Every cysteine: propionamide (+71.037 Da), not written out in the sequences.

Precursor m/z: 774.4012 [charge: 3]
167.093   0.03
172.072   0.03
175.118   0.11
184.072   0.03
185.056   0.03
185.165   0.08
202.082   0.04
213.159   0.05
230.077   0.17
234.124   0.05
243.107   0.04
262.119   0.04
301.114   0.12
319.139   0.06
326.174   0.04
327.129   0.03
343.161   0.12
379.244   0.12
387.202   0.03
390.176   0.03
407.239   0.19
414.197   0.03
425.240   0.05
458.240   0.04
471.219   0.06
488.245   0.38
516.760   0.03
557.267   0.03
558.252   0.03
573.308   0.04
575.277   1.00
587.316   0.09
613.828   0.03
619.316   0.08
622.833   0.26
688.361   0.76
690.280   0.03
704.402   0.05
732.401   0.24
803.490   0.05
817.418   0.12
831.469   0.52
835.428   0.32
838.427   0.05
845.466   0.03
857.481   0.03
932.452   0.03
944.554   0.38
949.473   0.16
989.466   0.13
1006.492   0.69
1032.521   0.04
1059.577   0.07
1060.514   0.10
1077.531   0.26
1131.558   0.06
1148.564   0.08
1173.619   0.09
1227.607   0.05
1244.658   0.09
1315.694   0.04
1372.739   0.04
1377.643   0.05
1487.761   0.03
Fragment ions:
- internal GN, 172.07
- y1, 175.12
- a2, 185.17
- internal N(+0.98)N-CO, 202.08
- b2, 213.16
- internal N(+0.98)N, 230.08
- internal NF-CO, 234.12
- internal AGN, 243.11
- internal NF, 262.12
- internal N(+0.98)NA, 301.11
- internal GNF, 319.14
- internal IN(+0.98)N, 343.16
- a4, 379.24
- internal AGNF, 390.18
- b4, 407.24
- internal IN(+0.98)NA, 414.20
- internal PDIV, 425.24
- y4-NH3, 471.22
- y4, 488.25
- y5-H2O, 557.27
- y5-NH3, 558.25
- y5, 575.28
- b11++, 587.32
- b12-H2O++, 613.83
- b6, 619.32
- b12++, 622.83
- y6, 688.36
- a7, 704.40
- b7, 732.40
- b16++, 817.42
- b8, 831.47
- y7, 835.43
- y8-NH3, 932.45
- b9, 944.55
- y8, 949.47
- y9-NH3, 989.47
- y9, 1006.49
- b10, 1059.58
- y10, 1077.53
- y11, 1148.56
- b11, 1173.62
- b12, 1244.66
- b13, 1315.69
- y13, 1377.64
Candidate: VIGHPDIVIN(+0.98)NAAGNFISPSER, probability 90% or VIGHPDIVINN(+0.98)AAGNFISPSER, probability 5%
These differ only in where the modification sits.
Monoisotopic mass: 2320.1812 Da; Precursor error: +0.3 ppm; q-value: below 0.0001

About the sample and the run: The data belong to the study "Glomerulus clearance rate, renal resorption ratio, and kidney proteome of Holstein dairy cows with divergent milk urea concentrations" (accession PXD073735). This sample is of Bos taurus origin. Sample details: strain: German Holstein; material: kidney cortex and medulla; medium: total mixed ration, 15% crude protein. Proteolysis: trypsin. Mass spectrometer used: Q Exactive HF.